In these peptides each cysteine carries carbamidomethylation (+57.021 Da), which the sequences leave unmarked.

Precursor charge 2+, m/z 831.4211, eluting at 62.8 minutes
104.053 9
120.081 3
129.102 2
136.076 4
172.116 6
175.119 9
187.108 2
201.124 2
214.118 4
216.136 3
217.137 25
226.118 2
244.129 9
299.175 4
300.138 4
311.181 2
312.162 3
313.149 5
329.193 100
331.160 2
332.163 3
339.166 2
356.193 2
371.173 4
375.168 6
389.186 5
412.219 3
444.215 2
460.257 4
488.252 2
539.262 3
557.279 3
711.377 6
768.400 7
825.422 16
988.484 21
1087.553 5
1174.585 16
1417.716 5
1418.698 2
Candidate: MISGVSVYGGPGLDPGR (firm)
PTMs: none
Formula: C72H116N20O23S
Theoretical neutral mass: 1660.8243 Da
Precursor mass error: +2.0 ppm
Backbone bonds with an ion: 12 of 16
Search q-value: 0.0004
Observed mass: 1660.828 Da
Peaks accounted for:
104.053 9 imm. M
120.081 3 none
129.102 2 none
136.076 4 imm. Y
172.116 6 none
175.119 9 y1
187.108 2 internal VS
201.124 2 internal IS
214.118 4 none
216.136 3 none
217.137 25 a2
226.118 2 internal SGV-H2O
244.129 9 internal SGV
299.175 4 none
300.138 4 none
311.181 2 y3-H2O
312.162 3 none
313.149 5 none
329.193 100 y3
331.160 2 internal SGVS
332.163 3 b3
339.166 2 none
356.193 2 none
371.173 4 b4-H2O
375.168 6 internal YGGP
389.186 5 b4
412.219 3 none
444.215 2 y4
460.257 4 a5
488.252 2 b5
539.262 3 none
557.279 3 b6-H2O
711.377 6 y7
768.400 7 y8
825.422 16 y9
988.484 21 y10
1087.553 5 y11
1174.585 16 y12
1417.716 5 y15
1418.698 2 none

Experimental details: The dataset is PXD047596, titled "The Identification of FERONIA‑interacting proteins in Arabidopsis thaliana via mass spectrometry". The biological source of the sample is Arabidopsis thaliana. Digestion: trypsin. Spectra from Q Exactive HF-X, fragmentation method HCD.